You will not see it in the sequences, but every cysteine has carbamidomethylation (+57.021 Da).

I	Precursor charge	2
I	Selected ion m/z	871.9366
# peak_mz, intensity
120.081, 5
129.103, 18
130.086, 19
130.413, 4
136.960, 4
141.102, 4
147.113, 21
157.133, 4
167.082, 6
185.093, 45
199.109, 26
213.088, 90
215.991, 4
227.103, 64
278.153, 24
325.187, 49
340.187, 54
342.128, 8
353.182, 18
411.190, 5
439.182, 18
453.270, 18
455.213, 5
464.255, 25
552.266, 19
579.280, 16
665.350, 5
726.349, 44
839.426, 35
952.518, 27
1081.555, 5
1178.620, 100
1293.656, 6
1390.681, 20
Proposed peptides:
1. (pyro)-QGALPDPELIFDSVMK (prob. 99%)
PTMs: cyclisation to pyroglutamate on the N-terminus; Calculated monoisotopic mass: 1741.8597 Da; Explained intensity: 96%; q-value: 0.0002; Protein's organism: Sordaria macrospora; Observed mass: 1741.859 Da
Interpreted peaks: 120.08 = imm F | 129.10 = y1-H2O | 130.09 = y1-NH3 | 147.11 = y1 | 185.09 = int PD-CO | 199.11 = int PE-CO | 213.09 = int PD | 227.10 = int PE | 278.15 = y2 | 325.19 = a4 | 340.19 = int PEL | 342.13 = int DPE | 353.18 = b4 | 439.18 = int PDPE | 453.27 = int PELI | 455.21 = int DPEL | 464.26 = y4 | 552.27 = int PDPEL | 579.28 = y5 | 665.35 = int PDPELI | 726.35 = y6 | 839.43 = y7 | 952.52 = y8 | 1081.56 = y9 | 1178.62 = y10 | 1293.66 = y11 | 1390.68 = y12

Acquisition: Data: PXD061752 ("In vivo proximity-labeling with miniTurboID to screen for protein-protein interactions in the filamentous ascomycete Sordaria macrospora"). Species: Sordaria macrospora. Proximity labeling (BioID) with a smaller miniTurboID biotin ligase was tested in the filamentous fungus Sordaria macrospora, using the STRIPAK interactor SCI1 as bait. Strains expressing SCI1-TurboID, SCI1-miniTurboID (complementing a sci1 deletion) or free TurboID (control) were grown in three biological replicates, and biotinylated proteins were enriched and identified by label-free LC-MS. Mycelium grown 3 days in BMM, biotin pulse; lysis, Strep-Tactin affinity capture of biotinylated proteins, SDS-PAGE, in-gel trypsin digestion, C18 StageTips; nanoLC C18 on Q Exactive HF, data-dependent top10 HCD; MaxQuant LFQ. The sample: material: mycelium, biotin affinity-enriched proteins; medium: Biomalt maize medium. Cleaved with trypsin. The instrument used was Q Exactive HF. Peaks come from MaxQuant's processed lists, in which most multiply charged fragments are given as 1+.